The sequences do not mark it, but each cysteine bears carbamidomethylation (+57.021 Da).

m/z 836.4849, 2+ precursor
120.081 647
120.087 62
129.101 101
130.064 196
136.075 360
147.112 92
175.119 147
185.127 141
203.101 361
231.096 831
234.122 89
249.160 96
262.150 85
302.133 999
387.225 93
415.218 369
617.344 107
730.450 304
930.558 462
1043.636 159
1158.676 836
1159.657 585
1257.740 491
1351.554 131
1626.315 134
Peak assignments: 175.12 [y(1) +R] | 262.15 [y(2) +S] | 730.45 [y(6)] | 930.56 [y(8) +TV] | 1043.64 [y(9) +L] | 1158.68 [y(10) +D] | 1257.74 [y(11) +V] | 231.10 [b(2) +TE] | 302.13 [b(3) +A] | 415.22 [b(4) +L] | 203.10 [a(2)] | 387.23 [a(4)] | 185.13 [int. AL]
Best candidate: TEALVDLTVIEILSR [90%]
Modifications: none | Elemental formula: C74H130N18O25 | Calculated monoisotopic mass: 1670.9455 Da | Intensity explained: 67% | Backbone bonds with an ion: 9 of 14 | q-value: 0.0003 | Species: Glycine max | Measured neutral mass: 1670.955 Da | Stretches of unproven order: T1-E2, T8-V9, I10-L13

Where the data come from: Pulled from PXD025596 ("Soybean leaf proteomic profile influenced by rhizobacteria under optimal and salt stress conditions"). The sample was sourced from Glycine max. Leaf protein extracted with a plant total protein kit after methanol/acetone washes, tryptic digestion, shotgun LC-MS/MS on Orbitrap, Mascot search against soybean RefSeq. Sample conditions: material: leaf; setting: growth chamber, vermiculite; time: 28 days after planting. The sample was digested using trypsin. MS used: Q Exactive HF.